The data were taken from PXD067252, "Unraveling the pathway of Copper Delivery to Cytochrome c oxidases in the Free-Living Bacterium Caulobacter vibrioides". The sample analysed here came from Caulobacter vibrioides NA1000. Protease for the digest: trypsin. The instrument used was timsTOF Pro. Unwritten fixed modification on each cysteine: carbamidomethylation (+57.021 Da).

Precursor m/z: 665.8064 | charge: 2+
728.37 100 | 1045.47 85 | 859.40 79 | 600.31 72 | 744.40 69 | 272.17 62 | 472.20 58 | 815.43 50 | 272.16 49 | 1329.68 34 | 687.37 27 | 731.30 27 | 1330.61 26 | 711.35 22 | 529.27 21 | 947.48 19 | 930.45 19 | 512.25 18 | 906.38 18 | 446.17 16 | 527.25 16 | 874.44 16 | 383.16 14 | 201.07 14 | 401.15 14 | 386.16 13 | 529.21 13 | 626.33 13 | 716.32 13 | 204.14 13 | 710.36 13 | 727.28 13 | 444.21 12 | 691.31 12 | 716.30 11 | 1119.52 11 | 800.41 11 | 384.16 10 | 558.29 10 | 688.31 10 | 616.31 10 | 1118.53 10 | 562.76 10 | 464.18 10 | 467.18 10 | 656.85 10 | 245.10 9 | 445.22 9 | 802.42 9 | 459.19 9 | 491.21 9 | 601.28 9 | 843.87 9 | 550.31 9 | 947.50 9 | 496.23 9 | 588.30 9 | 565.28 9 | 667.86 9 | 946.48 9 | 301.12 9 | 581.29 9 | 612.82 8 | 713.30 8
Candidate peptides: {"N[Deamidated]GIDAMQAQEPR": 0.98}
PTMs: deamidation on N1
Elemental formula: C53H87N17O21S
Calculated monoisotopic mass: 1329.5983 Da
Share of listed intensity explained: 47%
Backbone bonds with an ion: 7 of 11
Protein match: Sensor protein FixL (fixL, A0A0H3C7U2)
Protein positions: 388-399
Precursor neutral mass: 1329.598 Da
What each peak is: 272.17 y2 +PR; 529.27 y4 +QE; 600.31 y5 +A; 728.37 y6 +Q; 859.40 y7 +M; 930.45 y8 +A; 1045.47 y9 +D; 472.20 b5; 731.30 b7 +MQ; 512.25 y4-NH3; 710.36 y6-H2O; 711.35 y6-NH3; 383.16 b4-H2O; 713.30 b7-H2O; 444.21 a5; 1330.61 prec